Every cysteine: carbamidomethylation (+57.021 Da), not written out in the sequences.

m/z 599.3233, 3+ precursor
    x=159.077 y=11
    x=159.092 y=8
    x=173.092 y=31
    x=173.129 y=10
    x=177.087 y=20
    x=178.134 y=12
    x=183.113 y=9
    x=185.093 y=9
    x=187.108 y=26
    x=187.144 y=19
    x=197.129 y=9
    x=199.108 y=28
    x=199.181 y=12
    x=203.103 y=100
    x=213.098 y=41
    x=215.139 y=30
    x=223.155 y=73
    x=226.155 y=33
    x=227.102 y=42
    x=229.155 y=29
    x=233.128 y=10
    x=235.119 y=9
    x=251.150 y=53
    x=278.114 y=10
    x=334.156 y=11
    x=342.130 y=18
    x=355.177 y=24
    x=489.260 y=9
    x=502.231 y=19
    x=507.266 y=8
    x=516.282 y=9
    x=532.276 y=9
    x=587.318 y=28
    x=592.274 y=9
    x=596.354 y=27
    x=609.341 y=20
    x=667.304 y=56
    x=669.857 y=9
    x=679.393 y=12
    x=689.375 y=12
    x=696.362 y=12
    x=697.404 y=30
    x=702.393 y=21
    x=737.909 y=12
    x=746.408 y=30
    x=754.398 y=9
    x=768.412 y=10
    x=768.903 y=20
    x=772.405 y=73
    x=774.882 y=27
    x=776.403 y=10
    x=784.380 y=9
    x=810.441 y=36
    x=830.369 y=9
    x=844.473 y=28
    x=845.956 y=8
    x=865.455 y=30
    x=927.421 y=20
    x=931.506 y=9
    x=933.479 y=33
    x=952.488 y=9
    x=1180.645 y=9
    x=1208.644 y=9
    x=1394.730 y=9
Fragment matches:
159.08 y2-H2O
159.09 W immonium
177.09 y2
226.16 b2
355.18 int PWA
489.26 y5
596.35 b5
679.39 b6-H2O
697.40 b6
702.39 y7
746.41 b13²⁺
810.44 b14²⁺
844.47 b7
845.96 b15²⁺
865.46 y8
931.51 b8
952.49 y9
Rank 1: KPWALTFSYGRALQAS (confidence 0.99)
Molecular formula: C84H126N22O22 | Calculated mass: 1794.9417 Da | Share of listed intensity explained: 25% | Bonds covered: 10 of 15 | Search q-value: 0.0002

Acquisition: Was there a digestion step? No, the peptides were measured without protease treatment. Spectra were acquired on Q Exactive.